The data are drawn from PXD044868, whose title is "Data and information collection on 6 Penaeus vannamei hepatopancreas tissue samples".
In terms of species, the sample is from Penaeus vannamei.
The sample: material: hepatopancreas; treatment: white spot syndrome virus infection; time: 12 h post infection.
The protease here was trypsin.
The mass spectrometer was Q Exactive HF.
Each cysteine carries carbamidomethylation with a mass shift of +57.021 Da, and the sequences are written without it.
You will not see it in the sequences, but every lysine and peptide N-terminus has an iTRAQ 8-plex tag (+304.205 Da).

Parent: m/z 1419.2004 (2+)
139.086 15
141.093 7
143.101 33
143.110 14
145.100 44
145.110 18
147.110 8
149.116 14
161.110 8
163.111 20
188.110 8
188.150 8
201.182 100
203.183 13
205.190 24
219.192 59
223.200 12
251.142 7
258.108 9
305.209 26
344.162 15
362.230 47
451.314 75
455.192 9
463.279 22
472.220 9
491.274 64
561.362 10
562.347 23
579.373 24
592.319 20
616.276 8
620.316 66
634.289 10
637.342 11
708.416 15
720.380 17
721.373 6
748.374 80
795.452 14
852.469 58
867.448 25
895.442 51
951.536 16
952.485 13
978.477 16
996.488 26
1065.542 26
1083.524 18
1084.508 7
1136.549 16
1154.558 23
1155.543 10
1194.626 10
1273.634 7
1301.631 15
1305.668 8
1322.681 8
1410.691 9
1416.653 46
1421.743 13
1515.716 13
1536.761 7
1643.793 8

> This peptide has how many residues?
The peptide is 20 residues long.

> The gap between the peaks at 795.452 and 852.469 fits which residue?
That is a gap of 57.017, so it matches glycine (G) (residue mass 57.021).

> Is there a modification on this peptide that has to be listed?
No.

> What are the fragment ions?
258.108 (internal-EQ), 305.209 (whole tag), 362.230 (b1), 451.314 (y1), 463.279 (a2), 491.274 (b2), 561.362 (y2-H2O), 562.347 (y2-NH3), 579.373 (y2), 592.319 (a3), 620.316 (b3), 708.416 (y3), 720.380 (a4), 748.374 (b4), 795.452 (y4), 852.469 (y5), 867.448 (a5), 895.442 (b5), 951.536 (y6), 978.477 (b6-H2O), 996.488 (b6), 1083.524 (b7), 1136.549 (b8-H2O), 1154.558 (b8), 1194.626 (y8), 1273.634 (a9), 1301.631 (b9), 1322.681 (y9), 1410.691 (p-NH3++), 1416.653 (b10), 1421.743 (y10), 1515.716 (b11), 1536.761 (y11), 1643.793 (b12)

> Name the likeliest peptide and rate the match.
GEEQFTSAFDVQENVGSEQK (secure)

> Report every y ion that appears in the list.
y1, y2, y3, y4, y5, y6, y8, y9, y10 and y11.

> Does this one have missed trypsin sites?
None present.